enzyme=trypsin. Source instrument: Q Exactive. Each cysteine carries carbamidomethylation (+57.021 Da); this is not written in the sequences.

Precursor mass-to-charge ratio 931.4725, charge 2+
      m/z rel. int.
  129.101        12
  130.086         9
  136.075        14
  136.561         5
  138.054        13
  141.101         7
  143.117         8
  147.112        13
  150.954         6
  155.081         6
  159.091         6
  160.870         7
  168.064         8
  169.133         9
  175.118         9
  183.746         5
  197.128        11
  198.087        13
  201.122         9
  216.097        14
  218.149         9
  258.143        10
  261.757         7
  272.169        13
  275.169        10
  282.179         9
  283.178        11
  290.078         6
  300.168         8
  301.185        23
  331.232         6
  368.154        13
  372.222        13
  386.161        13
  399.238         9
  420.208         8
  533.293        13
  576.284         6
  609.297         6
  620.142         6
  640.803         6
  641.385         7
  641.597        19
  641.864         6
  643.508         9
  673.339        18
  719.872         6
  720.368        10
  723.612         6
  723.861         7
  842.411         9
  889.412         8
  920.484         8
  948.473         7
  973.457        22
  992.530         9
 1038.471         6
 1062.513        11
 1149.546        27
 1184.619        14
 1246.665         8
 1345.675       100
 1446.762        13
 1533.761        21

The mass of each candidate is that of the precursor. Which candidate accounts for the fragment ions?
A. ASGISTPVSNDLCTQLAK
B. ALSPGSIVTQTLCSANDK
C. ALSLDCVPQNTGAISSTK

A fits best.

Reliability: 99%
Ions assigned: y1-H2O at 129.101, y1-NH3 at 130.086, y1 at 147.112, b3-H2O at 198.087, y2-NH3 at 201.122, b3 at 216.097, y2 at 218.149, internal SGI at 258.143, y3 at 331.232, y12 2+ at 673.339, y6 at 720.368, y13 2+ at 723.861, y8 at 948.473, y9 at 1062.513, y10 at 1149.546, y12 at 1345.675, y14 at 1533.761